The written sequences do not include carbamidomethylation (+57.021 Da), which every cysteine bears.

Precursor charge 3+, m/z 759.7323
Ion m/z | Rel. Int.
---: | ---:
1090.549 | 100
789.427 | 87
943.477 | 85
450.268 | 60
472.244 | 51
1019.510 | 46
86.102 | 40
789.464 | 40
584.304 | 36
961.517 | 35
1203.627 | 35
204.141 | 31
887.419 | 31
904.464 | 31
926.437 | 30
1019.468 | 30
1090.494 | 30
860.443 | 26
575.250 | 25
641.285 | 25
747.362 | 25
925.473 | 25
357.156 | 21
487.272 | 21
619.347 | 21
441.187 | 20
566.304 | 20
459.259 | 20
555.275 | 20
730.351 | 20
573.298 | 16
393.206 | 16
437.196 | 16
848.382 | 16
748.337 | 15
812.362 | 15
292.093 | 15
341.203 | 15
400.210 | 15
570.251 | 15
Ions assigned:
  1090.549 y10
  943.477 b8-18
  450.268 y4
  1019.510 y9
  789.464 y7
  584.304 b5
  961.517 b8
  1203.627 y11
  904.464 y8
  860.443 b7
  747.362 b6
  566.304 b5-18
  730.351 b6-17
Proposed peptide: QVLDQYLTLLADDPLEFVGK (very high)
Chemical formula: C105H165N23O33; Calculated monoisotopic mass: 2276.1940 Da; Intensity explained: 45%; Backbone bonds with an ion: 10 of 19; Species: Homo sapiens

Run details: Biological source: Homo sapiens. Sample conditions: strain: 201B7 induced pluripotent stem cell line (passage 32); material: cell lysate tryptic digest. The digesting enzyme was trypsin. What were the spectra measured on? TripleTOF 5600.